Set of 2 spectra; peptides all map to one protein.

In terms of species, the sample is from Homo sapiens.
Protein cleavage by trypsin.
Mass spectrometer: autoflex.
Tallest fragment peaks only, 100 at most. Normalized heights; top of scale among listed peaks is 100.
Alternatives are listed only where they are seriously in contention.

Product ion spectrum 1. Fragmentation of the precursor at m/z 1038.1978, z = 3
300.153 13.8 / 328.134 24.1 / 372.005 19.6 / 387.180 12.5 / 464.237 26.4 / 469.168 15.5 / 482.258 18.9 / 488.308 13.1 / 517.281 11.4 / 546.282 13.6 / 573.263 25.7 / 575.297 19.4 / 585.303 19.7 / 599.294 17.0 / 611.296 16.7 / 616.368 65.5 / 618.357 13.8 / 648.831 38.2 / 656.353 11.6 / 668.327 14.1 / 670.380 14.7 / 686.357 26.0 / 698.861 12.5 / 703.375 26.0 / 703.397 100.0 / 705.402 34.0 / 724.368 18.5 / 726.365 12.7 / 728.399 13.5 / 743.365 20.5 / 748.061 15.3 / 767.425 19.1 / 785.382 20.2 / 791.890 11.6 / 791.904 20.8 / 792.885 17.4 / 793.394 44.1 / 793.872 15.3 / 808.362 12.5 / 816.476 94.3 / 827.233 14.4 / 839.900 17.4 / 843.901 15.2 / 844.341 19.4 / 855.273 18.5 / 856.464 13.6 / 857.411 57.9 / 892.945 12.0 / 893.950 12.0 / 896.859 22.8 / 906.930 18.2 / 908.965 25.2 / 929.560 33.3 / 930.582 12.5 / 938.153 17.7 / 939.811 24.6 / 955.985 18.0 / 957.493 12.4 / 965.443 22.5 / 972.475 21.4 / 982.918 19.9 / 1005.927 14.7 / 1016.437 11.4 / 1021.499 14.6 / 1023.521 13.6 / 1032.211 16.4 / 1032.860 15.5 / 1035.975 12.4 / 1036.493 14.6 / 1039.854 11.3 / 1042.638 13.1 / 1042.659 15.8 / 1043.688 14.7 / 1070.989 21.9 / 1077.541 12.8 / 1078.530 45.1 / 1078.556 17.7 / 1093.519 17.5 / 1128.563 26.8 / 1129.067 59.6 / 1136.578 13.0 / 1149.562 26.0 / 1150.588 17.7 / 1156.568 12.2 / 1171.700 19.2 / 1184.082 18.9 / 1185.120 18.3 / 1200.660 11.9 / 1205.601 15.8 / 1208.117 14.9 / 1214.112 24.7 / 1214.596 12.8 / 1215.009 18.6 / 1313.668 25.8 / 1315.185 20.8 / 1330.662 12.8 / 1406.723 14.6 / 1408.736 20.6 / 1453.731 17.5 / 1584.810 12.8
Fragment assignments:
m/z 300.15: int. ADI
m/z 488.31: y4+
m/z 611.30: b5+
m/z 616.37: y6+
m/z 698.86: b13++
m/z 703.40: y7+
m/z 724.37: b6+
m/z 791.89: b15++
m/z 816.48: y8+
m/z 857.41: b16++
m/z 906.93: b17++
m/z 929.56: y9+
m/z 1032.21: p-H2O+++
m/z 1035.98: b19++
m/z 1042.66: y10+
m/z 1171.70: y11+
m/z 1205.60: b22++
m/z 1453.73: b14+
Candidate: FPQHTIMAGNVVTGEMVEELILSGADIIK - near certain, 99%

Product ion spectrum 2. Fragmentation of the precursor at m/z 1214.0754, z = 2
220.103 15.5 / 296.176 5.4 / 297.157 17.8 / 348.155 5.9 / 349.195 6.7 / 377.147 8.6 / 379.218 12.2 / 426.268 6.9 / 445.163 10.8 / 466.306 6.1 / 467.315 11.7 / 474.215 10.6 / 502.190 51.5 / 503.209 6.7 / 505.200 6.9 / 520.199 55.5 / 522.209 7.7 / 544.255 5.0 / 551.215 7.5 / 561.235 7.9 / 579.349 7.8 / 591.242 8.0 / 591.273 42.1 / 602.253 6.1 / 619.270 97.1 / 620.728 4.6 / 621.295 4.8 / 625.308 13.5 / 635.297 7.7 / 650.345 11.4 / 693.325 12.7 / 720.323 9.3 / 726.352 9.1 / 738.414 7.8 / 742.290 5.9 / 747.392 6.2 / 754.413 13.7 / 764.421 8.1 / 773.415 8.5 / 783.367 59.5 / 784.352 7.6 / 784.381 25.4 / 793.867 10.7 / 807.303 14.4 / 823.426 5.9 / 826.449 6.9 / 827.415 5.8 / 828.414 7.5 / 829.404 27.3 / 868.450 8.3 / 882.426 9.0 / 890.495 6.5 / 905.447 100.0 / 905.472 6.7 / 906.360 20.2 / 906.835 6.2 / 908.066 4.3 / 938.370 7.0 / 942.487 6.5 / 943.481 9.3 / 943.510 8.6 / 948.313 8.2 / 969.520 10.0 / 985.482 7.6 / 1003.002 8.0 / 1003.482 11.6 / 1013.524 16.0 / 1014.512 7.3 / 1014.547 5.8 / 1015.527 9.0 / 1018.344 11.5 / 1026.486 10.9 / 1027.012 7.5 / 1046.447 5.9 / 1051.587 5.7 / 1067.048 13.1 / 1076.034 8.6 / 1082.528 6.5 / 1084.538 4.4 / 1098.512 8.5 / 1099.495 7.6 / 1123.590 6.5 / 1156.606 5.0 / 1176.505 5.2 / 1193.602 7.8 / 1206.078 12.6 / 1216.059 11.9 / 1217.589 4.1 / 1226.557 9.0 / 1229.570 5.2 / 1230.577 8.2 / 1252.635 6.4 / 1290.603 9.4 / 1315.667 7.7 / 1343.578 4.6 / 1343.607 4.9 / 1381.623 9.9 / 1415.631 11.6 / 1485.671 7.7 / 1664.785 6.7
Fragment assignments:
m/z 348.16: a3+
m/z 349.20: y3+
m/z 445.16: b4-H2O+
m/z 502.19: b5-H2O+
m/z 520.20: b5+
m/z 591.27: a6+
m/z 602.25: b6-NH3+
m/z 619.27: b6+
m/z 625.31: y5+
m/z 726.35: y6+
m/z 783.37: y7+
m/z 829.40: b8+
m/z 882.43: y8+
m/z 942.49: b9+
m/z 1013.52: b10+
m/z 1098.51: y10+
m/z 1229.57: y11+
m/z 1343.61: y12+
m/z 1485.67: y14+
Candidate: (pyro)-QTYSGVPIIAANMDTVGTFEMAK - near certain, 99%

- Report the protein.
  GMP reductase 2 (GMPR2, Q9P2T1).

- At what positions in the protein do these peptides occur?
  QTYSGVPIIAANMDTVGTFEMAK (43-65), FPQHTIMAGNVVTGEMVEELILSGADIIK (149-177).

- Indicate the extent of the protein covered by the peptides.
  The coverage comes to 52 of 348 residues, or 15%.